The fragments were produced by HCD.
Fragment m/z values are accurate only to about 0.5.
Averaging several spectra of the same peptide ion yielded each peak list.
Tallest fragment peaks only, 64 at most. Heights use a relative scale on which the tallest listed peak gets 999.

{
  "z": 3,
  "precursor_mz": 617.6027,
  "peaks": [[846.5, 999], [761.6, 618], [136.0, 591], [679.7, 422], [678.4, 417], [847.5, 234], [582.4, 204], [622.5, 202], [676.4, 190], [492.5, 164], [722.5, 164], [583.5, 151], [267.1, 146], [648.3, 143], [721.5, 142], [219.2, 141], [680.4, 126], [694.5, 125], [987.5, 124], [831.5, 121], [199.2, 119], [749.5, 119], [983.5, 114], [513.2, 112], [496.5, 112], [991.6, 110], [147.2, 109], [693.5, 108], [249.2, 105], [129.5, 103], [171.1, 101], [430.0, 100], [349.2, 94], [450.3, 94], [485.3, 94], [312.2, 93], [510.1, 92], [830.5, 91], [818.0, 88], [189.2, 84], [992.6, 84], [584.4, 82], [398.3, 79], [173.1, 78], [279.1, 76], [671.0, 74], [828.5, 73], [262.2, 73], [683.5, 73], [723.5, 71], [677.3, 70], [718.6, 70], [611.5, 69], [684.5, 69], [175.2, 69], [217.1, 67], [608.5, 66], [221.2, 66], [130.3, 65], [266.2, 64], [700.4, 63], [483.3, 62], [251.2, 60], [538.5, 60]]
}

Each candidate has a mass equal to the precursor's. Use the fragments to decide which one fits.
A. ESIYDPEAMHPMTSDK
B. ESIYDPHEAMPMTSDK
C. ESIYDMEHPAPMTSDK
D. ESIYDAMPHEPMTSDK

Choice C (ESIYDMEHPAPMTSDK).

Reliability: almost certain, 99%
Marked peaks:
846.5 → y(8)
761.6 → y(13)(2+)
136.0 → immonium Y
679.7 → y(12)(2+)
678.4 → y(6)
847.5 → y(8) 13C
622.5 → y(11)(2+)
492.5 → y(9)(2+)
199.2 → b(2)-18
749.5 → y(7)
983.5 → y(9)
147.2 → y(1)
349.2 → y(3)
450.3 → y(4)
312.2 → b(3)-18
818.0 → y(14)(2+)
189.2 → a(2)
671.0 → y(12)-18(2+)
828.5 → y(8)-18
262.2 → y(2)
175.2 → y(3)(2+)
217.1 → b(2)
608.5 → b(5)
130.3 → y(1)-17
483.3 → y(9)-18(2+)